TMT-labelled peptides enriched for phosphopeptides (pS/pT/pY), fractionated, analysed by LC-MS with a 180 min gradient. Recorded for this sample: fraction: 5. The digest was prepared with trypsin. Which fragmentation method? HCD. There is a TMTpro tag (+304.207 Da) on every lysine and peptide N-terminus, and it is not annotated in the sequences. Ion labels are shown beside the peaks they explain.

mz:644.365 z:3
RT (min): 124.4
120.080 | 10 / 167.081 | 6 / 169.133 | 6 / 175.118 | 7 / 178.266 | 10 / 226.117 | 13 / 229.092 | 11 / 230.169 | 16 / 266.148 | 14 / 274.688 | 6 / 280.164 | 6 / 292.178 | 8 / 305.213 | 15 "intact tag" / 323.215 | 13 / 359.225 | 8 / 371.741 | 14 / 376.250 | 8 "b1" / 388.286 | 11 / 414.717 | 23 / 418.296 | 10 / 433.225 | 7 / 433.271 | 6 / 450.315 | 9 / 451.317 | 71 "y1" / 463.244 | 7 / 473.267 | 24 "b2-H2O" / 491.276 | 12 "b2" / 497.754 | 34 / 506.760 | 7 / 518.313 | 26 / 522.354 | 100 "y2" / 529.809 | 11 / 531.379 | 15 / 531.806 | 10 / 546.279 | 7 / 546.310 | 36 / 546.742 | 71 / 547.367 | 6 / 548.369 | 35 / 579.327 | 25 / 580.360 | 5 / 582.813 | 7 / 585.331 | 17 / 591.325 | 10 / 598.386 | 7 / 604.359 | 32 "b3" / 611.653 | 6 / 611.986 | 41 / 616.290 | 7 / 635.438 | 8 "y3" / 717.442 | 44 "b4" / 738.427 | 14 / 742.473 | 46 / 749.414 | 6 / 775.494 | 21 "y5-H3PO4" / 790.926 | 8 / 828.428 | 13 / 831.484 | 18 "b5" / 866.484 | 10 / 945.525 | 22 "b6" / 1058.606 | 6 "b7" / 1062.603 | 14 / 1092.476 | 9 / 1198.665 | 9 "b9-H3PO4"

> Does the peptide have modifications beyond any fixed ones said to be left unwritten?
Yes. On the peptide: phosphorylation on T9.

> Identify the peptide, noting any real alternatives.
1. ADLINNLGT[Phospho]IAK	0.99

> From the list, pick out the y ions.
y1, y2 and y3.

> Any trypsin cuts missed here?
None present.